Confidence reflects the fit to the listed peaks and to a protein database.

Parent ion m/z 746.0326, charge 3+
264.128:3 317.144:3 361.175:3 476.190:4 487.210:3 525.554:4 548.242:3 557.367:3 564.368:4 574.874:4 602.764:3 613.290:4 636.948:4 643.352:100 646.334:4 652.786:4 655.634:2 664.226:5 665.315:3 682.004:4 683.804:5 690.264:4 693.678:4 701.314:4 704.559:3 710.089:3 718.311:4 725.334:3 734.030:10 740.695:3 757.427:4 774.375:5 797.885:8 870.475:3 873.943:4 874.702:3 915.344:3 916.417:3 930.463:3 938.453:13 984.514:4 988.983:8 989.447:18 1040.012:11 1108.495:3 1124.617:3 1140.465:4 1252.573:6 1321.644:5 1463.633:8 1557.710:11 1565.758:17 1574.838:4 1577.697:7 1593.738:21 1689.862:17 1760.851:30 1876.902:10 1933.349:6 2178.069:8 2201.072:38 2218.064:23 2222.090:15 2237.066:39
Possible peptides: {"GTTTDAN(deam)GKYELNNLPNGSLR": "80%"}
Peak identities: [(643.352, "y6"), (1593.738, "b15"), (1689.862, "y15"), (938.453, "y17++"), (1463.633, "b14-NH3"), (988.983, "y18++"), (1252.573, "b12"), (683.804, "b13++"), (476.190, "b5"), (1574.838, "y14"), (984.514, "y9"), (870.475, "y8"), (361.175, "b4")]

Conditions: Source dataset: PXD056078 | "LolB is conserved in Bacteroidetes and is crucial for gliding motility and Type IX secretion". The biological material was derived from Flavobacterium johnsoniae. Protease used: trypsin. Source instrument: timsTOF Pro.